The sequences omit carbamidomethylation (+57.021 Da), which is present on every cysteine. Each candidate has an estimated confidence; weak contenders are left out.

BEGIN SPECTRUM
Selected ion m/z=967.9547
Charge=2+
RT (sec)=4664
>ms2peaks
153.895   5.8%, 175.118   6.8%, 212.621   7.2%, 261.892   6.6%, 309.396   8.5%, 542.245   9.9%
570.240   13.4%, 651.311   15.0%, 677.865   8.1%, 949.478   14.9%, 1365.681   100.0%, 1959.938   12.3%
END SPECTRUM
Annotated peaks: 1365.681: y11; 651.311: y5; 570.240: b5; 175.118: y1
Plausible peptides:
- MAETHPYNQVIPYTDR, probability 0.60
Neutral mass: 1933.895 Da

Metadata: Recorded for this sample: organism: Bdellovibrio bacteriovorus; material: cells; extract: whole cell extract; method: Q Exactive, HCD, 120 min gradient. Protease for the digest: trypsin. Fragmentation: HCD.